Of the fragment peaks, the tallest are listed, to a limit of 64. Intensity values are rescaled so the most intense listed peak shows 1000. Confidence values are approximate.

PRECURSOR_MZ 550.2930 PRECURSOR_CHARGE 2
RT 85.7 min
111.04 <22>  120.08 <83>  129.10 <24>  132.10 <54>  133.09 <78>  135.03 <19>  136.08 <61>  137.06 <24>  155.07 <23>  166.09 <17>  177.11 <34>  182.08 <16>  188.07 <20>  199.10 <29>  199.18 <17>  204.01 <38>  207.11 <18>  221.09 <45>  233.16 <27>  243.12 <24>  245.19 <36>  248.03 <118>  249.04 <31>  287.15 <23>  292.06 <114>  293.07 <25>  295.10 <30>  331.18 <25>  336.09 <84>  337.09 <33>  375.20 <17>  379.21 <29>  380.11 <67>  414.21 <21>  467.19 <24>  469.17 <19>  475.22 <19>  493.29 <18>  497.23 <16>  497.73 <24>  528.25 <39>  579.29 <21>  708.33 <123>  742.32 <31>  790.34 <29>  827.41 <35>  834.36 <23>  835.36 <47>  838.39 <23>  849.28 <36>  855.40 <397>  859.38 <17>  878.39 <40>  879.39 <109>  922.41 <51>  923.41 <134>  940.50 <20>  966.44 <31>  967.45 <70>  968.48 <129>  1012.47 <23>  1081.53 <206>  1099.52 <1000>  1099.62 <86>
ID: IQHAEEFLI
Conf.: firm, 99%
Alternative assignments: none in contention
PTMs: none
Elemental formula: C51H78N12O15
Monoisotopic mass: 1098.5710 Da
Precursor error: +0.4 ppm
Matched intensity: 22%
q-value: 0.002
Species: Homo sapiens
Neutral mass: 1098.571 Da
Assigned peaks: [(855.40, "b7+"), (968.48, "b8+"), (708.33, "b6+"), (120.08, "imm. F"), (132.10, "y1+"), (245.19, "y2+"), (379.21, "b3+"), (467.19, "int HAEE"), (579.29, "b5+"), (940.50, "a8+")]

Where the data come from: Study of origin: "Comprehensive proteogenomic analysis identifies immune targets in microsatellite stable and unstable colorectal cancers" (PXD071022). Species sampled: Homo sapiens. Sample details: material: primary tumor tissue (colon); clinical group: mucinous adenocarcinoma; extract: HLA class I peptides (W6/32 immunoprecipitation). No protease was added before measurement. The data come from Orbitrap Ascend.